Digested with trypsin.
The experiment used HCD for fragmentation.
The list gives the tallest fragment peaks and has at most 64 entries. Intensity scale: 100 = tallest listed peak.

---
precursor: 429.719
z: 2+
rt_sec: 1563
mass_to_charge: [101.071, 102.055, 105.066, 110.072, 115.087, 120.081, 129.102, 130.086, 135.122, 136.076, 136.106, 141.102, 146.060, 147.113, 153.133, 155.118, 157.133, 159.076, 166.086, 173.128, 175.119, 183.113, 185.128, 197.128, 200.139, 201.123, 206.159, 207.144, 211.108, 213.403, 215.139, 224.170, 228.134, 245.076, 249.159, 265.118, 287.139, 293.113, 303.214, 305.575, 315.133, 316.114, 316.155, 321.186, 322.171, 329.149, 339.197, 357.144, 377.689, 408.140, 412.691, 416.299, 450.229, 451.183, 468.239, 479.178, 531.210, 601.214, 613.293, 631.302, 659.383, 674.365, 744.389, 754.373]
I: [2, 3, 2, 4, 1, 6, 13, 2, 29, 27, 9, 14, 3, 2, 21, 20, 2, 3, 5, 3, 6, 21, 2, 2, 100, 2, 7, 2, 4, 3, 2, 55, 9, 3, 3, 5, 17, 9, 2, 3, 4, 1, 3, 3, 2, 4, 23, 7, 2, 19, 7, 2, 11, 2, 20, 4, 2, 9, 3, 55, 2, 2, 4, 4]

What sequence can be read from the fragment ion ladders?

With m/z 429.719 and charge 2+, the precursor has a neutral mass of 857.423 Da.

Start at 19.018 (water plus a proton) and follow the y series from the C-terminus:
y1 153.133: +134.115 = K(+6.02)
y2 224.170: +71.037 = A
y3 339.197: +115.027 = D
y4 468.239: +129.042 = E
y5 631.302: +163.063 = Y
y6 744.389: +113.087 = L/I
Interval from the last y ion to the full peptide (MH+): 114.04 = N

matched_peptide = NIYEDAK(+6.02); calculated_mass = 857.423 Da. The masses do not tell L from I, so that choice is not read from the ladders.

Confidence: very strong, 99%
Fragment ions: 153.133 [y1]; 224.170 [y2]; 339.197 [y3]; 468.239 [y4]; 631.302 [y5]; 316.155 [y5++]; 744.389 [y6]; 228.134 [b2]; 135.122 [y1-H2O]; 136.106 [y1-NH3]; 206.159 [y2-H2O]; 207.144 [y2-NH3]; 321.186 [y3-H2O]; 322.171 [y3-NH3]; 450.229 [y4-H2O]; 613.293 [y5-H2O]; 211.108 [b2-NH3]; 200.139 [a2]; 245.076 [internal ED]; 265.118 [internal YE-CO]; 293.113 [internal YE]; 316.114 [internal EDA]; 408.140 [internal YED]; 479.178 [internal YEDA]; 102.055 [imm. E]; 136.076 [imm. Y]